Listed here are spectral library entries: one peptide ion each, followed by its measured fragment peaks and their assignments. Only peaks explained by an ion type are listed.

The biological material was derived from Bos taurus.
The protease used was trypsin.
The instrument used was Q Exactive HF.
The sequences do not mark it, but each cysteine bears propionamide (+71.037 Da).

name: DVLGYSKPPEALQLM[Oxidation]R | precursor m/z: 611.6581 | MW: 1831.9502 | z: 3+
#m/z (Th)	norm. int.	Annotation
136.0756	205	Imm-Y
175.1187	163	y1
187.1076	999	a2
215.1026	550	b2
308.1238	58	int. GYS
328.1868	65	b3
379.1961	50	int. YSK
385.2080	65	b4
418.2106	51	y3-NH3
487.2608	62	y8(2+)
499.2973	45	y4-CH4SO
503.7848	113	y9-CH4SO(2+)
535.7871	563	y9(2+)
563.2943	72	y4
599.8320	41	y10(2+)
643.3579	62	y11(2+)
724.8774	72	y12(2+)
747.3958	53	b14-H2O(2+)
753.3902	272	y13(2+)
809.9258	105	y14(2+)
876.4589	41	y7
973.5066	110	y8
1006.5676	395	y9-CH4SO
1070.5668	620	y9
ID confidence: very strong, 99%

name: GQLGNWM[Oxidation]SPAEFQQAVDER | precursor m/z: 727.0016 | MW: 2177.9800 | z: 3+
#m/z (Th)	norm. int.	Annotation
175.1192	376	y1
186.0872	310	b2
256.1292	175	int. SPA
298.1407	211	int. PAE
304.1630	999	y2
339.1653	157	b4-NH3
419.1884	432	y3
518.2593	247	y4
573.2707	131	int. PAEFQ
589.2944	629	y5
700.3199	138	y6-NH3
717.3533	758	y6
845.4088	276	y7
992.4752	326	y8
ID confidence: very strong, 99%

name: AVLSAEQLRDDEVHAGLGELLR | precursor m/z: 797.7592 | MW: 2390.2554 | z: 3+
#m/z (Th)	norm. int.	Annotation
171.1130	492	b2
175.1191	320	y1
201.1237	74	int. LS
209.1028	73	int. HA
237.1329	73	int. VH
284.1969	152	b3
308.1731	74	int. VHA
371.2329	76	b4
483.2808	671	y9(2+)
532.8156	177	y10(2+)
587.3505	229	y5
597.3350	80	y11(2+)
700.4404	95	y6
741.0621	462	y20(3+)
757.4574	999	y7
774.0793	142	y21(3+)
782.3909	377	b14(2+)
790.4149	96	y14(2+)
791.7542	161	parent-H2O(3+)
817.9100	207	b15(2+)
828.4944	972	y8
846.4212	191	b16(2+)
902.9532	72	b17(2+)
910.9811	184	y16(2+)
965.5552	397	y9
975.5096	282	y17(2+)
995.9862	76	b19(2+)
1011.0208	262	y18(2+)
1054.5398	991	y19(2+)
1083.5770	87	b10
1102.5751	119	y20-NH3(2+)
1111.0864	755	y20(2+)
1198.6097	157	b11
1327.6578	503	b12
1426.7271	649	b13
ID confidence: very strong, 99%